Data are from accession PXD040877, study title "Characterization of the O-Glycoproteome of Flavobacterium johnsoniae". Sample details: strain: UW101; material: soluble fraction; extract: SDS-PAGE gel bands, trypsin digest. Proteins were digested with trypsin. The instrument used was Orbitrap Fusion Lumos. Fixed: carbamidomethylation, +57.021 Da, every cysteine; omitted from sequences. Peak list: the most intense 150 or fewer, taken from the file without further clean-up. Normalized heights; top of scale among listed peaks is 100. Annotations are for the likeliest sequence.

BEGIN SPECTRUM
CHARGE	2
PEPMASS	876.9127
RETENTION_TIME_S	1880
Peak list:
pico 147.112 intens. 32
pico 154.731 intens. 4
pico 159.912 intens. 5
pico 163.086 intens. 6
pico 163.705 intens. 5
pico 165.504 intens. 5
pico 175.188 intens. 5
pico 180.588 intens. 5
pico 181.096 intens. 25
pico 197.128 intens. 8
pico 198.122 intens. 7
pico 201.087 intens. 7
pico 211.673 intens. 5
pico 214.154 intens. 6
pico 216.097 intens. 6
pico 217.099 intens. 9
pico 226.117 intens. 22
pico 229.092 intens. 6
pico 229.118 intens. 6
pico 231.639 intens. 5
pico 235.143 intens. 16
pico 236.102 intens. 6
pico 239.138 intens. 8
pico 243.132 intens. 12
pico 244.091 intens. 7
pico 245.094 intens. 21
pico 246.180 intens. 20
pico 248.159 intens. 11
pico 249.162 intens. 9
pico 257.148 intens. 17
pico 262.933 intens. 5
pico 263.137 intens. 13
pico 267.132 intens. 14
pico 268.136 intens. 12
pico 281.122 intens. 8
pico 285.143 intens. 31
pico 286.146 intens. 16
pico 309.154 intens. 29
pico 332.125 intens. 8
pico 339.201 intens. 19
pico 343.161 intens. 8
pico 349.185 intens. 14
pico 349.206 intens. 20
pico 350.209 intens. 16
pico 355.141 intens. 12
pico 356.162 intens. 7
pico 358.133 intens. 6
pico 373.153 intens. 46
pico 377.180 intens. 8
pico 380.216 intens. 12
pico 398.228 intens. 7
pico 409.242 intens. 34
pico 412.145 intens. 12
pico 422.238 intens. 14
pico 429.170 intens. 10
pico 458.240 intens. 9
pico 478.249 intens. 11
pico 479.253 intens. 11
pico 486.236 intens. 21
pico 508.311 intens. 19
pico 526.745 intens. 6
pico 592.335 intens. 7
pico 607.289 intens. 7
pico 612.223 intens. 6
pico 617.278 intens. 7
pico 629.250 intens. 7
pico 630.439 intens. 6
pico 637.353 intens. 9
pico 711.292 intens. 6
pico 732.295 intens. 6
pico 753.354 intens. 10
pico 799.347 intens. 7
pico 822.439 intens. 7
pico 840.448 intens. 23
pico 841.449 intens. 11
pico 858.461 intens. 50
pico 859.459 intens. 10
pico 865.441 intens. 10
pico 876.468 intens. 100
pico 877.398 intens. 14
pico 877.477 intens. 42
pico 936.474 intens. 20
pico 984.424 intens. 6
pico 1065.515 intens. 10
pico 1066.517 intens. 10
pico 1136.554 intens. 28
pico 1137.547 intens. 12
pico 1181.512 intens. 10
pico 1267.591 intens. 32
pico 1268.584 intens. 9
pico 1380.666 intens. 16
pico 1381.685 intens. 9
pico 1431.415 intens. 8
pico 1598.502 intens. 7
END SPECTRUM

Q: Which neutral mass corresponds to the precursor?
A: Taking the proton mass 1.00728 off the m/z and then multiplying by 2 gives 1751.811 Da.

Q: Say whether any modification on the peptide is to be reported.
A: Yes (oxidation on M1).

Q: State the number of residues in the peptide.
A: The peptide is 15 residues long.

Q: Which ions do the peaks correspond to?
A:
  147.112 y1 +K
  246.180 y2 +V
  409.242 y3 +Y
  508.311 y4 +V
  637.353 y5 +E
  865.441 y7 +NN
  936.474 y8 +A
  1065.515 y9 +E
  1136.554 y10 +A
  1267.591 y11 +M
  1380.666 y12 +L
  245.094 b2 +M[+15.9949]P
  373.153 b3 +Q
  486.236 b4 +L
  617.278 b5 +M
  181.096 b2-CH4SO
  309.154 b3-CH4SO
  355.141 b3-H2O
  422.238 b4-CH4SO
  753.354 b7-CH4SO
  799.347 b7-H2O
  984.424 b9-H2O
  1181.512 b11-CH4SO
  217.099 a2
  458.240 a4
  332.125 int MAE
  339.201 int PQL
  343.161 int NEV
  358.133 int NNE
  429.170 int EANN
  1066.517 y9 M+1
  1268.584 y11 M+1

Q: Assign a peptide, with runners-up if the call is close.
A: M[+15.9949]PQLMAEANNEVYVK (0.99)

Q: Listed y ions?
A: y1, y2, y3, y4, y5, y7, y8, y9, y10, y11 and y12.

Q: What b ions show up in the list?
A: b2, b3, b4 and b5.

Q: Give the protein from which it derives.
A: Phospholipid/glycerol acyltransferase (Fjoh_1279, A5FKF1), residues 235 to 249.